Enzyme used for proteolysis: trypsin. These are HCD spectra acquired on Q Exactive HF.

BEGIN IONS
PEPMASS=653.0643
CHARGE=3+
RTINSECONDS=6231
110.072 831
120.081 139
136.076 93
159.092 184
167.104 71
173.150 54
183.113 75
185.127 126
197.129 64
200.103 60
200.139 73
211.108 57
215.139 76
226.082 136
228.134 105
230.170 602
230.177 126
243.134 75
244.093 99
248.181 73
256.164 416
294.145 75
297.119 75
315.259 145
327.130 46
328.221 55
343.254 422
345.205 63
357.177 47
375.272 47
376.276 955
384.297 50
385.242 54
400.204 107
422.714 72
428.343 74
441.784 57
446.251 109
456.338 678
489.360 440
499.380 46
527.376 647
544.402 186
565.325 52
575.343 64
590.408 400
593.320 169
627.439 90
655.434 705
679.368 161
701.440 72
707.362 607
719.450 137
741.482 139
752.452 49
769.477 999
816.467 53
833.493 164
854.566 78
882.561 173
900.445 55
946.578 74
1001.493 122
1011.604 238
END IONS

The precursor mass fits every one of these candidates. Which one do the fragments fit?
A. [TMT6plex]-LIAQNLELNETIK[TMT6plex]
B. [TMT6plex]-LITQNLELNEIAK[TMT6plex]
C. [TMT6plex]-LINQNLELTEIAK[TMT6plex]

[TMT6plex]-LIAQNLELNETIK[TMT6plex], choice A. The counts of b and y ions that match are 13 for A, 3 for B and 3 for C.

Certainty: 0.99
Peak assignments: 376.276 (y1); 489.360 (y2); 590.408 (y3); 719.450 (y4); 833.493 (y5); 946.578 (y6); 343.254 (b1); 456.338 (b2); 527.376 (b3); 655.434 (b4); 769.477 (b5); 882.561 (b6); 1011.604 (b7); 701.440 (y4-H2O); 816.467 (y5-NH3); 752.452 (b5-NH3); 315.259 (a1); 428.343 (a2); 499.380 (a3); 627.439 (a4); 741.482 (a5); 854.566 (a6); 185.127 (IA internal); 197.129 (TI-H2O internal); 200.103 (AQ internal); 200.139 (NL-CO internal); 215.139 (TI internal); 226.082 (NE-H2O internal); 228.134 (NL internal); 243.134 (LE internal); 244.093 (NE internal); 357.177 (NLE internal); 230.170 (cleaved tag)